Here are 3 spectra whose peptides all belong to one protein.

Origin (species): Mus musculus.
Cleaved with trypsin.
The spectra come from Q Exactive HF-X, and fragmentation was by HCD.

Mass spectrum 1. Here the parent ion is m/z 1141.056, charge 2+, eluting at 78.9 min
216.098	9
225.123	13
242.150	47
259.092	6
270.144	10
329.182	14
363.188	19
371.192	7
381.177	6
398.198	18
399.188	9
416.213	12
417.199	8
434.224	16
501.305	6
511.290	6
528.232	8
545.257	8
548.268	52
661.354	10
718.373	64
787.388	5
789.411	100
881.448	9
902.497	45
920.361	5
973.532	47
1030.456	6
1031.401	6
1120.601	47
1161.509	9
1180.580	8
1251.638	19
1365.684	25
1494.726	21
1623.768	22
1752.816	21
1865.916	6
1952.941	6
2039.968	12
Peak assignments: int QS at 216.10 | b2-NH3 at 225.12 | b2 at 242.15 | int EE at 259.09 | b3 at 329.18 | y3 at 363.19 | b4-NH3 at 399.19 | b4 at 416.21 | y4-NH3 at 417.20 | y4 at 434.22 | b5-H2O at 511.29 | y5 at 548.27 | y6 at 661.35 | y7 at 718.37 | b7 at 787.39 | y8 at 789.41 | y9 at 902.50 | y10 at 973.53 | y11 at 1120.60 | b10 at 1161.51 | y12 at 1251.64 | y13 at 1365.68 | y14 at 1494.73 | y15 at 1623.77 | y16 at 1752.82 | y18 at 1952.94 | y19 at 2039.97
Sequence: IQSSLEEENMFAIAGINASEK
Conf.: 0.99

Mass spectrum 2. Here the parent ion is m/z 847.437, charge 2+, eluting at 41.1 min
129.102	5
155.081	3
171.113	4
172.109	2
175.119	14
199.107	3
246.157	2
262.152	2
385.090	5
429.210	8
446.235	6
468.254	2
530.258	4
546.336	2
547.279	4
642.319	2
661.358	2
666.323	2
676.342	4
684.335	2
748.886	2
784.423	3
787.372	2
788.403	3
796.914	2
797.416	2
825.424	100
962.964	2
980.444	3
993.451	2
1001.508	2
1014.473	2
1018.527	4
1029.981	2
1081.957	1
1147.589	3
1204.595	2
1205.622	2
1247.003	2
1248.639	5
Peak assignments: a2 at 171.11 | y1 at 175.12 | b2 at 199.11 | y2 at 262.15 | y4-NH3 at 429.21 | y4 at 446.24 | y5-NH3 at 530.26 | y5 at 547.28 | y11++ at 661.36 | b6 at 676.34 | b7-NH3 at 787.37 | y14-NH3++ at 788.40 | y14++ at 796.91 | y14++ isotope at 797.42 | y9-NH3 at 1001.51 | y9 at 1018.53 | b10 at 1147.59 | b11 at 1248.64
Sequence: TPSSFRQPFVTPSSR
Conf.: 0.99

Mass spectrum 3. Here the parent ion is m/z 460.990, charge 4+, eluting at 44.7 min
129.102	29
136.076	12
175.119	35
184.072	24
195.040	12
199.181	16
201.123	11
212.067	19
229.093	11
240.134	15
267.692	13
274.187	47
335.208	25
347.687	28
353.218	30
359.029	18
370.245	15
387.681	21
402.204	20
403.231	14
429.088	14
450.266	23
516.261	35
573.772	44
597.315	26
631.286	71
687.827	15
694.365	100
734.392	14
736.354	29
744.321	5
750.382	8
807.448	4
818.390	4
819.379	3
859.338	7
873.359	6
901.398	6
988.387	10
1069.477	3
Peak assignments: y1 at 175.12 | b2-NH3 at 240.13 | y2 at 274.19 | b3-NH3 at 353.22 | b3 at 370.25 | y6++ at 402.20 | y3 at 403.23 | y8++ at 516.26 | y9++ at 573.77 | y10++ at 631.29 | y11++ at 687.83 | y12++ at 736.35 | y7-NH3 at 901.40
Sequence: QKLPLDDLDREDEVR
Conf.: 0.99

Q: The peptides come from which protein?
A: Nuclear pore complex protein Nup107 (Nup107, Q8BH74).

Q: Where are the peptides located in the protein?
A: TPSSFRQPFVTPSSR (55-69), IQSSLEEENMFAIAGINASEK (231-251), QKLPLDDLDREDEVR (332-346).

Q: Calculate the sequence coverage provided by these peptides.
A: The peptides cover 51 of the 926 residues, i.e. 6%.